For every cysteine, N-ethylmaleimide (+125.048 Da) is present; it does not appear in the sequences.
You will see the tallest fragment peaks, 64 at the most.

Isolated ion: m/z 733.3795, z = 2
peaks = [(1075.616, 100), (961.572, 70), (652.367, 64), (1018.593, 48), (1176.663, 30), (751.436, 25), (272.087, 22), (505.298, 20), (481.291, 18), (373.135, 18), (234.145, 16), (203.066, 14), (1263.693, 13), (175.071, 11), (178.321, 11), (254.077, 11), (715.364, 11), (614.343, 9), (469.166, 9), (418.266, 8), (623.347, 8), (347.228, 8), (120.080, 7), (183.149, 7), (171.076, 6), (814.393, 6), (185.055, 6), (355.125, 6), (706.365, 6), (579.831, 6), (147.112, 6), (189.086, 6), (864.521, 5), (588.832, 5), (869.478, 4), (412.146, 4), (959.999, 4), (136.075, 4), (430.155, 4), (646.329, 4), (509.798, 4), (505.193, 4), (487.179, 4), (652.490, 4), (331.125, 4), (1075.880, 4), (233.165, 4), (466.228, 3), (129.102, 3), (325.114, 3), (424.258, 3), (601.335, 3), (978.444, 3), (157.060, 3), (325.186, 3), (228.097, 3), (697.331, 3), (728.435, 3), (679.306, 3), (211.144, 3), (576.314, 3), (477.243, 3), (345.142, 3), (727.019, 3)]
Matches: {"DSSTGGPLVFSALSK": "secure, 99%"}
Chemical formula: C64H104N16O23
Calculated monoisotopic mass: 1464.7460 Da
Matched intensity: 80%
Bonds covered: 13 of 14
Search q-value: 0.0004
Residues the ladder does not order: D1-S2
Marked peaks: 1075.616 = y(11) | 961.572 = y(9) | 652.367 = y(6) | 1018.593 = y(10) | 1176.663 = y(12) | 751.436 = y(7) | 272.087 = b(3)-H2O | 505.298 = y(5) | 481.291 = y(9)^2+ | 373.135 = b(4)-H2O | 234.145 = y(2) | 203.066 = b(2) | 1263.693 = y(13) | 175.071 = a(2) | 418.266 = y(4) | 623.347 = y(13)-H2O^2+ | 347.228 = y(3) | 120.080 = immonium F | 183.149 = int(PL-CO) | 171.076 = int(ST-H2O) | 814.393 = b(9) | 185.055 = b(2)-H2O | 579.831 = y(12)-H2O^2+ | 147.112 = y(1) | 189.086 = int(ST) | 864.521 = y(8) | 588.832 = y(12)^2+ | 430.155 = b(5)-H2O | 509.798 = y(10)^2+ | 505.193 = b(6) | 487.179 = b(6)-H2O | 129.102 = y(1)-H2O | 325.186 = int(GGPL) | 211.144 = int(PL)

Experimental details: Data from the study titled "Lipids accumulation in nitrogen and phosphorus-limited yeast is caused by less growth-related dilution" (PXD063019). The study covers Yarrowia lipolytica and Rhodotorula toruloides. The sample: strain: IFO0880; material: cells; method: label-free data-dependent acquisition, Orbitrap Fusion Lumos. The enzyme used for digestion was trypsin. Fragmentation was carried out by HCD.